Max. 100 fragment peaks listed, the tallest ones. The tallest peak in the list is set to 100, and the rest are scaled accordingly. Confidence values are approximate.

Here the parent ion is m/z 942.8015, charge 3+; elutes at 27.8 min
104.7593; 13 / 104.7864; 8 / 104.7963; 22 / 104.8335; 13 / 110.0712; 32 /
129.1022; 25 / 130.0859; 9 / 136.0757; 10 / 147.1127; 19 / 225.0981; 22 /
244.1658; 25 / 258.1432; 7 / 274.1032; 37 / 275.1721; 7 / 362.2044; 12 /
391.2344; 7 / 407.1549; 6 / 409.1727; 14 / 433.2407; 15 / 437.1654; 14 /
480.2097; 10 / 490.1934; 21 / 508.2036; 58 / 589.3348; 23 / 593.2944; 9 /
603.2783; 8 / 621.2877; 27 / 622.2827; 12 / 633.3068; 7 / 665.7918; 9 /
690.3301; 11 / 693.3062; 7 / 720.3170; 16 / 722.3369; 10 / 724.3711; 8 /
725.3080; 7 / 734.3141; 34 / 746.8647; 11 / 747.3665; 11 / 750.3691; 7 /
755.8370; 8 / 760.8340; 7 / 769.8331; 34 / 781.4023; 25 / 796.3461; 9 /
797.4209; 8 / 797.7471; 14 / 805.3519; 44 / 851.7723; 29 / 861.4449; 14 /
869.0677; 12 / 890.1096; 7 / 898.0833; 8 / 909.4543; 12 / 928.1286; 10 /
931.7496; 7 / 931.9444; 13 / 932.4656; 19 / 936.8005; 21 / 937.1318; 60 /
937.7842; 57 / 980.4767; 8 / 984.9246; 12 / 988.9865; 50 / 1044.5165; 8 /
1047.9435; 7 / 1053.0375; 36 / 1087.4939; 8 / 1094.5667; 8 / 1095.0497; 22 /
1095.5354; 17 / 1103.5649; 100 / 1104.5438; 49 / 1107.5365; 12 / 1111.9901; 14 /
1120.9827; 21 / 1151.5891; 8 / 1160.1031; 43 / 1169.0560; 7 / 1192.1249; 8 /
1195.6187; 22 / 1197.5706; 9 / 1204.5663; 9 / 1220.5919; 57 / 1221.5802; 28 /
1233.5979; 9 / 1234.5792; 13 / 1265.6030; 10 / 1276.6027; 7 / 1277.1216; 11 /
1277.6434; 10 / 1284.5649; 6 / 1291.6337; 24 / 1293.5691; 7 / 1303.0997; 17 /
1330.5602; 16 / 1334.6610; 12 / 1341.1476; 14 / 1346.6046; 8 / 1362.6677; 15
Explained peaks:
147.1127 → y1
275.1721 → y2
362.2044 → y3
433.2407 → y4
1107.5365 → y10
1221.5802 → y11
1334.6610 → y12
724.3711 → y13²⁺
781.4023 → y14²⁺
988.9865 → y18²⁺
1053.0375 → y19²⁺
1103.5649 → y20²⁺
1160.1031 → y21²⁺
1195.6187 → y22²⁺
851.7723 → y23³⁺
890.1096 → y24³⁺
274.1032 → b3
437.1654 → b4
508.2036 → b5
621.2877 → b6
722.3369 → b7
1265.6030 → b12
633.3068 → b12²⁺
690.3301 → b13²⁺
746.8647 → b14²⁺
1197.5706 → b22²⁺
1276.6027 → b24²⁺
129.1022 → y1-H2O
130.0859 → y1-NH3
258.1432 → y2-NH3
1204.5663 → y11-NH3
980.4767 → y18-NH3²⁺
1044.5165 → y19-NH3²⁺
1094.5667 → y20-H2O²⁺
1095.0497 → y20-NH3²⁺
1151.5891 → y21-NH3²⁺
490.1934 → b5-H2O
603.2783 → b6-H2O
409.1727 → a4
480.2097 → a5
593.2944 → a6
936.8005 → precursor-H2O³⁺
937.1318 → precursor-NH3³⁺
407.1549 → int GDYA
136.0757 → imm. Y
747.3665 → b14²⁺+i
Peptide candidates:
  TGDYAITKNSVDNLLNSTNRSEASQK | 0.99
Theoretical neutral mass: 2825.3791 Da; Precursor mass error: +1.2 ppm; Explained intensity: 50%; Bond coverage: 16 of 25; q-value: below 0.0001; From protein: Type II and III secretion system protein (Amuc_1098, B2UR39); Location: 600-625; Residues whose order the peaks leave open: T1-G2, N9-D12, S17-E22

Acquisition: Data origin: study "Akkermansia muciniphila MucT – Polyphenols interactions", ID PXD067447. Species: Akkermansia muciniphila ATCC BAA-835. Experimental condition: strain: MucT (ATCC BAA-835); material: cells; medium: basal medium; treatment: vehicle control; time: 12 h. Protein digestion was performed with trypsin. Which instrument and fragmentation? Orbitrap Exploris 480 and HCD.